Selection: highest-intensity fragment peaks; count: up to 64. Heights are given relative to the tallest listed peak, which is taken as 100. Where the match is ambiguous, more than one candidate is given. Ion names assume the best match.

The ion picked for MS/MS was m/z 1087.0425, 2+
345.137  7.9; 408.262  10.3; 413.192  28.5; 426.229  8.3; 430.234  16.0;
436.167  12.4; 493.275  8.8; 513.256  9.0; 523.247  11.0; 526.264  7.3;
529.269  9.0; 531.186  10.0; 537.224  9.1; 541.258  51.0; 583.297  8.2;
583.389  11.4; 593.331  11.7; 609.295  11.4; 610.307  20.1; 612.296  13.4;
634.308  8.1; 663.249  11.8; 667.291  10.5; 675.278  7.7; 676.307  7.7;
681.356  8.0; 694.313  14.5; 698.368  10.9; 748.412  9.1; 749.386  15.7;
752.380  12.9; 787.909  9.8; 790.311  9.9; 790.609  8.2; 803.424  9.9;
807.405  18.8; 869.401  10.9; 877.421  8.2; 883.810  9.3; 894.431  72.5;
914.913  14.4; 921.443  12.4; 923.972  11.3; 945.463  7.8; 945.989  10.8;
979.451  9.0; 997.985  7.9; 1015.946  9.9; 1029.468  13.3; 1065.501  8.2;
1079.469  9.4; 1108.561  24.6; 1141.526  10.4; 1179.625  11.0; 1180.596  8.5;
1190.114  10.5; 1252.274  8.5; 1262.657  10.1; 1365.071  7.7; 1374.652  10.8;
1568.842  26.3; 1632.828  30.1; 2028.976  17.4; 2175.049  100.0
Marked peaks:
y6: 694.313
y7: 807.405
y8: 894.431
y10: 1108.561
y11: 1179.625
y15: 1632.828
b5: 541.258
b10: 1065.501
y6-18: 676.307
y8-17: 877.421
b5-18: 523.247
internal TDQ: 345.137
Likeliest peptide: [+26.0157]-LGTDQPLDQATISLQM[+15.9949]GTNK (tentative)

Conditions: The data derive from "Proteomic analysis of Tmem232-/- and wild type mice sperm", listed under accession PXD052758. Source organism: Mus musculus. Sample conditions: material: sperm from caudal epididymis; time: 8 weeks old; multiplexed genotypes: Tmem232 knockout and wild type. The proteins underwent trypsin digestion. Acquired on timsTOF Pro. Peaks come from MaxQuant's processed lists, in which most multiply charged fragments are given as 1+.